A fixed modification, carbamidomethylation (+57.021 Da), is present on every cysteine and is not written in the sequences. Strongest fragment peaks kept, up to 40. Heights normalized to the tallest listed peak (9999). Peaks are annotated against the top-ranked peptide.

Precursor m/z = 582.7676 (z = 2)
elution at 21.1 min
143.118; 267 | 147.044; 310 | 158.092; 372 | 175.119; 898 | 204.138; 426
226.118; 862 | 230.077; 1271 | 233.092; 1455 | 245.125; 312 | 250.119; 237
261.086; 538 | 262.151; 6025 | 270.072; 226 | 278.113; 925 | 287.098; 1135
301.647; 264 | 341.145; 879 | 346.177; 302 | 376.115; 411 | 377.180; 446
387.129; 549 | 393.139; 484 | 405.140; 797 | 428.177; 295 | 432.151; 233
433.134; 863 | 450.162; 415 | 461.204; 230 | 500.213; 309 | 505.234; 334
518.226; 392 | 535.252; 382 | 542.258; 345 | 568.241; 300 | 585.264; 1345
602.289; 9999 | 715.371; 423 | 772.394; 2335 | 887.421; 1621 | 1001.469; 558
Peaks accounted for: 175.119 (y1 +R); 262.151 (y2 +S); 377.180 (y3 +D); 505.234 (y4 +Q); 602.289 (y5 +P); 301.647 (y5++); 715.371 (y6 +I); 772.394 (y7 +G); 887.421 (y8 +D); 1001.469 (y9 +N); 278.113 (b2 +YN); 393.139 (b3 +D); 450.162 (b4 +G); 158.092 (y1-NH3); 245.125 (y2-NH3); 585.264 (y5-NH3); 261.086 (b2-NH3); 376.115 (b3-NH3); 432.151 (b4-H2O); 433.134 (b4-NH3); 250.119 (a2); 226.118 (internal PQ); 230.077 (internal ND); 287.098 (internal NDG); 341.145 (internal PQD); 428.177 (internal PQDS)
Leading candidate: YNDGIPQDSR (near certain)
PTMs: none; Chemical formula: C48H73N15O19; Theoretical neutral mass: 1163.5207 Da; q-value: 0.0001; Protein: Voltage-gated potassium channel subunit beta (MMYC01_203403, A0A175WAC4); Protein's organism: Madurella mycetomatis; Measured neutral mass: 1163.521 Da

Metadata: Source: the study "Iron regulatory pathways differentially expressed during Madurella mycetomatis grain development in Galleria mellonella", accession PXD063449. The origin of the sample is Madurella mycetomatis. Mycelia grown 7 days in iron-deplete medium, ground in liquid nitrogen, SDS lysis, FASP tryptic digest; 250 ng peptides on Dionex RSLCnano with Q Exactive, 2 h 13 min gradient, Top15 DDA; Proteome Discoverer search. Proteins were proteolysed with trypsin. Fragmentation: HCD; instrument: Q Exactive.